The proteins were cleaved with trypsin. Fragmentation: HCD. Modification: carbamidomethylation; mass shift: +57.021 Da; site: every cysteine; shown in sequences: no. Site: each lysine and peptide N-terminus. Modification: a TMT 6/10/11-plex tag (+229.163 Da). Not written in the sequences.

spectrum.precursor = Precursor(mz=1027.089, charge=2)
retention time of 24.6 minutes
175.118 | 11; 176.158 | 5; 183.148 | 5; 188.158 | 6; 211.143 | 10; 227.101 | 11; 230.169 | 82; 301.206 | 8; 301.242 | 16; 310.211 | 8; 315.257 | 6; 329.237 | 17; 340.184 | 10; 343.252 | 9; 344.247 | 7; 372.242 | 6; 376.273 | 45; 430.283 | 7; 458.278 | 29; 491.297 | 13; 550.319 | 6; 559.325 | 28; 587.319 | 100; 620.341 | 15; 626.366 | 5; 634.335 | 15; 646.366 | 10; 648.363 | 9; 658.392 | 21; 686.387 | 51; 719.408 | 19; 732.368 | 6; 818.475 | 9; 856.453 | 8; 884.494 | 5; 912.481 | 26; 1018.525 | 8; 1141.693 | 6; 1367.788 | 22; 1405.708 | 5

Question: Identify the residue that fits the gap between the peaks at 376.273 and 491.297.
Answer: Measured gap 115.024 versus residue mass 115.027: a match to aspartate (D).

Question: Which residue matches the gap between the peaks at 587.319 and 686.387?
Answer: For a gap of 99.068, the match is valine (V), with residue mass 99.068.

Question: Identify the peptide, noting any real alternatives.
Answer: VEEVPELPLVVEDK [99%]

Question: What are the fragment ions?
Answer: y1 376.273; y2 491.297; y3 620.341; y4 719.408; y5 818.475; y8 1141.693; y10 1367.788; b1 329.237; b2 458.278; b3 587.319; b4 686.387; b6 912.481; a1 301.242; a2 430.283; a3 559.325; a4 658.392; int LP-CO 183.148; int LP 211.143; int PE 227.101; int PLV 310.211; int PEL 340.184; int PELPL 550.319; intact tag 230.169

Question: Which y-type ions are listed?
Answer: y1, y2, y3, y4, y5, y8 and y10.

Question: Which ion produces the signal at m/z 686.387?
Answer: The ion at m/z 686.387 is b4, corresponding to the first 4 residues (VEEV), charge 1+.

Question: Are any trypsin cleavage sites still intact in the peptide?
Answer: The peptide contains none.

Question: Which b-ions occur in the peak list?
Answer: b1, b2, b3, b4 and b6.